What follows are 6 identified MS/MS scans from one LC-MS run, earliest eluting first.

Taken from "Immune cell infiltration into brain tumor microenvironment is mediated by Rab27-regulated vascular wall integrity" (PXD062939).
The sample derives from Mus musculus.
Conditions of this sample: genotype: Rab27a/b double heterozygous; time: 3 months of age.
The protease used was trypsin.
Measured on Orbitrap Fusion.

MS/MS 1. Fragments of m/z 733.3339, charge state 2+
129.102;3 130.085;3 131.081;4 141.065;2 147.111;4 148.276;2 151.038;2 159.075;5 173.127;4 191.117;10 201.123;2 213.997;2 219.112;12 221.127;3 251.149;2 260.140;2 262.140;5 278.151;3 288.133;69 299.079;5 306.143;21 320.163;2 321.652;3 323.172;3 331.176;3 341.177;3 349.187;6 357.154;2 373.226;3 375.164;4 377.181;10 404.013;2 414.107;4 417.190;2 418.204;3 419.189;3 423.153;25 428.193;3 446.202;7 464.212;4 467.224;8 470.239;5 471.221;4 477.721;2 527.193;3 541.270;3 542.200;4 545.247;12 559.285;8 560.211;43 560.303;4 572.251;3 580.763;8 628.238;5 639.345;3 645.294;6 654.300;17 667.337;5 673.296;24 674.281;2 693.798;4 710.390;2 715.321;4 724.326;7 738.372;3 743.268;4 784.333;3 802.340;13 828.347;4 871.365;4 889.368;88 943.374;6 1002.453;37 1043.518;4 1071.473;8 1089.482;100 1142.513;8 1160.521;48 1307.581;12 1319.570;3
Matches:
1. GTFASLSELHC[+58.0055]DK (prob. 0.90)
Peak labels:
* 129.102 = y1-H2O
* 130.085 = y1-NH3
* 131.081 = a2
* 141.065 = b2-H2O
* 147.111 = y1
* 159.075 = b2
* 173.127 = internal-SL-CO
* 191.117 = internal-FA-CO
* 201.123 = internal-SL
* 219.112 = internal-FA
* 251.149 = internal-LH
* 262.140 = y2
* 278.151 = a3
* 288.133 = b3-H2O
* 299.079 = internal-HC[+58.0055]
* 306.143 = b3
* 349.187 = a4
* 377.181 = b4
* 414.107 = internal-HC[+58.0055]D
* 423.153 = y3
* 446.202 = b5-H2O
* 464.212 = b5
* 467.224 = internal-SELH
* 527.193 = internal-LHC[+58.0055]D
* 542.200 = y4-H2O
* 545.247 = y9 2+
* 559.285 = b6-H2O
* 560.211 = y4
* 572.251 = y10-NH3 2+
* 580.763 = y10 2+
* 645.294 = y11-H2O 2+
* 654.300 = y11 2+
* 673.296 = y5
* 724.326 = prec-H2O 2+
* 784.333 = y6-H2O
* 802.340 = y6
* 871.365 = y7-H2O
* 889.368 = y7
* 1002.453 = y8
* 1043.518 = b10
* 1071.473 = y9-H2O
* 1089.482 = y9
* 1142.513 = y10-H2O
* 1160.521 = y10
* 1307.581 = y11

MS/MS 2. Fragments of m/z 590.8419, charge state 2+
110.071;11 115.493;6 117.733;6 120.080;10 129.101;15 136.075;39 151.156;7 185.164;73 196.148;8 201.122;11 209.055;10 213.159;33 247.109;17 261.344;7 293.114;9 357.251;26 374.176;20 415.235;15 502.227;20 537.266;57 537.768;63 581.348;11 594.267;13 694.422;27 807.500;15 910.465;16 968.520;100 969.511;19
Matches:
1. VIC[+58.0055]ILSHPIK (prob. 0.90)
Peak labels:
* 110.071 = immonium H
* 129.101 = y1-H2O
* 185.164 = a2
* 201.122 = internal-LS
* 213.159 = b2
* 357.251 = y3
* 374.176 = b3
* 581.348 = y5
* 694.422 = y6
* 807.500 = y7
* 968.520 = y8

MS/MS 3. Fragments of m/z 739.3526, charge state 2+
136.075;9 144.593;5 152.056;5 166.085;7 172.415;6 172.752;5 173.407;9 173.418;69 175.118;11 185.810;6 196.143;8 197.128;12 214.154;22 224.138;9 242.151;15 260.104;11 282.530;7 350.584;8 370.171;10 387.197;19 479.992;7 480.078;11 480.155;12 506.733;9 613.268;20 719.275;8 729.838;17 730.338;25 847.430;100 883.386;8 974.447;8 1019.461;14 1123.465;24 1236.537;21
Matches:
1. QLIC[+58.0055]DPSYIPDR (prob. 0.90)
Peak labels:
* 136.075 = immonium Y
* 175.118 = y1
* 214.154 = a2
* 224.138 = b2-H2O
* 242.151 = b2
* 370.171 = y3-NH3
* 387.197 = y3
* 613.268 = b5-H2O
* 730.338 = prec-H2O 2+
* 847.430 = y7
* 1123.465 = y9
* 1236.537 = y10

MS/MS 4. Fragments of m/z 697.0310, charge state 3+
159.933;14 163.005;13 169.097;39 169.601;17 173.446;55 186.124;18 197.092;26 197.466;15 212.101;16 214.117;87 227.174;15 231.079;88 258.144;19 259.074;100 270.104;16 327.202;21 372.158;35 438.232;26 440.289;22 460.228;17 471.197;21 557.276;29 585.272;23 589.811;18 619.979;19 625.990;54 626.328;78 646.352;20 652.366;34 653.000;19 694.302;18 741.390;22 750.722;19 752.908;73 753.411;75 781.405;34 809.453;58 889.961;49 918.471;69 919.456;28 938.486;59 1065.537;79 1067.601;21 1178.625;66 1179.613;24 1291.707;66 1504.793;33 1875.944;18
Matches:
1. VNPC[+58.0055]IGGVILFHETLYQK (prob. 0.90)
Peak labels:
* 186.124 = a2
* 197.092 = b2-NH3
* 212.101 = internal-NP
* 214.117 = b2
* 227.174 = internal-IL
* 231.079 = internal-PC[+58.0055]-CO
* 258.144 = y2-NH3
* 259.074 = internal-PC[+58.0055]
* 327.202 = internal-IGGV
* 372.158 = internal-PC[+58.0055]I
* 438.232 = y3
* 557.276 = a5
* 585.272 = b5
* 589.811 = y9 2+
* 625.990 = y16 3+
* 626.328 = y16 3+ isotope
* 646.352 = y10 2+
* 652.366 = y5
* 752.908 = y13 2+
* 753.411 = y13 2+ isotope
* 781.405 = y6
* 809.453 = y14 2+
* 889.961 = y15 2+
* 918.471 = y7
* 938.486 = y16 2+
* 1065.537 = y8
* 1178.625 = y9
* 1291.707 = y10
* 1504.793 = y13
* 1875.944 = y16

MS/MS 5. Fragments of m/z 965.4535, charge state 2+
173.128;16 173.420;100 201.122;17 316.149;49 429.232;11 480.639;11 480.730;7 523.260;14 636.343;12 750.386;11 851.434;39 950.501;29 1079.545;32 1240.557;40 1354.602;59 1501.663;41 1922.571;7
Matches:
1. SLDLFNC[+58.0055]EVTNLNAYR (prob. 0.90)
Peak labels:
* 173.128 = a2
* 201.122 = b2
* 316.149 = b3
* 429.232 = b4
* 523.260 = y4
* 636.343 = y5
* 750.386 = y6
* 851.434 = y7
* 950.501 = y8
* 1079.545 = y9
* 1240.557 = y10
* 1354.602 = y11
* 1501.663 = y12

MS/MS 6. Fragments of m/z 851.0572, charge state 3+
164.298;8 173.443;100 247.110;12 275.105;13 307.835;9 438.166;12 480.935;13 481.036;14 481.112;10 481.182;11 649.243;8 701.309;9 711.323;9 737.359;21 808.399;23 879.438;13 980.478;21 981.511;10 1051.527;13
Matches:
1. LC[+58.0055]YVALDFEQEMATAASSSSLEK (prob. 0.90)
Peak labels:
* 247.110 = a2
* 275.105 = b2
* 438.166 = b3
* 711.323 = y14-H2O 2+
* 737.359 = y7
* 808.399 = y8
* 879.438 = y9
* 980.478 = y10
* 1051.527 = y11